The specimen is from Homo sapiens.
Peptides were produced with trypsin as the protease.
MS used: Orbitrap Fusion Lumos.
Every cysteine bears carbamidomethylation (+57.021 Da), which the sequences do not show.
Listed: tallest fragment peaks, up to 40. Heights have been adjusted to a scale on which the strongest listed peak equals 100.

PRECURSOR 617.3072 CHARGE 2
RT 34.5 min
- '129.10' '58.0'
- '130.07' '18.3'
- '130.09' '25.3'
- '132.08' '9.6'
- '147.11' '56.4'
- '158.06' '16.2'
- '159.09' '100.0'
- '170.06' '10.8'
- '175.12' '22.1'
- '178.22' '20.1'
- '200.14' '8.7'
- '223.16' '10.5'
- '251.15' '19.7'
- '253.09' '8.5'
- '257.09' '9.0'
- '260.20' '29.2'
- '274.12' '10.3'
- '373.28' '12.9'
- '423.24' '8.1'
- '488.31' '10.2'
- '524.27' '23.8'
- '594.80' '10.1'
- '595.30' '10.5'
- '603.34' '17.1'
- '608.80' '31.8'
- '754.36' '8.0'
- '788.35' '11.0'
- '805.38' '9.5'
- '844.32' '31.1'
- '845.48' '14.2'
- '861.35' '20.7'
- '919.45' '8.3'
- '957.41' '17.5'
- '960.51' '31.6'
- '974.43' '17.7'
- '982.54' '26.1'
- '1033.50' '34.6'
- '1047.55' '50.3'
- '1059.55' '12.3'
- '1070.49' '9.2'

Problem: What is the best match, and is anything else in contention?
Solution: WSDNKDDILK
Match confidence: confident
Alternatives: none

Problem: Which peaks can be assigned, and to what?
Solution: {"y1-H2O": 129.10, "y1-NH3": 130.09, "y1": 147.11, "Imm-W": 159.09, "y2": 260.20, "b2": 274.12, "y3": 373.28, "y7++": 423.24, "y4": 488.31, "y9++": 524.27, "y5": 603.34, "p-NH3++": 608.80, "b7-NH3": 844.32, "y7": 845.48, "b7": 861.35, "b8-NH3": 957.41, "y8": 960.51, "b8": 974.43, "y9": 1047.55, "b9-NH3": 1070.49}

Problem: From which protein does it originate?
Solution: Inositol 1,4,5-trisphosphate-gated calcium channel ITPR1 (ITPR1, Q14643), residues 226 to 235.

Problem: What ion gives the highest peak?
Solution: The peak at m/z 159.09 belongs to Imm-W, i.e. the immonium ion of tryptophan.

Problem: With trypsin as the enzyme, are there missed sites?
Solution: Missed sites: 1, after K5.